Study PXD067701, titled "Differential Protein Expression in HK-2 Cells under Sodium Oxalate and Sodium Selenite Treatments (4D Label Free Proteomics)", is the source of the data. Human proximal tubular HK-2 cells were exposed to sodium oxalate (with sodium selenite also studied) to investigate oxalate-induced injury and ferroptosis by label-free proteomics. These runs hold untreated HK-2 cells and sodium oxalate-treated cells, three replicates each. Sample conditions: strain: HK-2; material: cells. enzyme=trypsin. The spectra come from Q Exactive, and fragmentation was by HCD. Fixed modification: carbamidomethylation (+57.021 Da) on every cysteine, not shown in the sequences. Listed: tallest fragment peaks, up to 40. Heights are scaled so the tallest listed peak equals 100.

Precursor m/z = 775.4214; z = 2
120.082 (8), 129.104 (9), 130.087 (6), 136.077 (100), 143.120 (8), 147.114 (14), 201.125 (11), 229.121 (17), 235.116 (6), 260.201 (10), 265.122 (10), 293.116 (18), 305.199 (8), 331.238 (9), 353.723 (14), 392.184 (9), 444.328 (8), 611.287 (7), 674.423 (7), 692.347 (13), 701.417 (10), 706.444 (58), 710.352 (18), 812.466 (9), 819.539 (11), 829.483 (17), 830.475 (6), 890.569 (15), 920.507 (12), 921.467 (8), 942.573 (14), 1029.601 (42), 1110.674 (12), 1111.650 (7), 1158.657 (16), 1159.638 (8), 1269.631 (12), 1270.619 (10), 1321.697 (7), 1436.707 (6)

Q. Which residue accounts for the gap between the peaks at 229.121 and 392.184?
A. gap=163.063; residue=tyrosine (Y); residue mass=163.063

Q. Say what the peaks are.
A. 147.11: y1 +K, 260.20: y2 +L, 331.24: y3 +A, 444.33: y4 +L, 701.42: y6 +QE, 829.48: y7 +Q, 942.57: y8 +L, 1029.60: y9 +S, 1158.66: y10 +E, 1321.70: y11 +Y, 1436.71: y12 +D, 229.12: b2 +LD, 392.18: b3 +Y, 129.10: y1-H2O, 130.09: y1-NH3, 812.47: y7-NH3, 710.35: y12-NH3++, 201.13: a2, 265.12: int YE-CO, 293.12: int YE, 136.08: imm(Y)

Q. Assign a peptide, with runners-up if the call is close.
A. LDYESLQQELALK (secure)

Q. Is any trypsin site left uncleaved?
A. No missed sites.

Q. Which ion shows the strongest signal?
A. The peak at m/z 136.077 is imm(Y): the immonium ion of tyrosine.

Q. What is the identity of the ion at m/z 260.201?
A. At m/z 260.201: y2, corresponding to the last 2 residues (LK), charge 1+.

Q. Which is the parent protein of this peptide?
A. Isoform 3 of Glutaminase kidney isoform, mitochondrial (GLS, O94925-3), residues 556 to 568.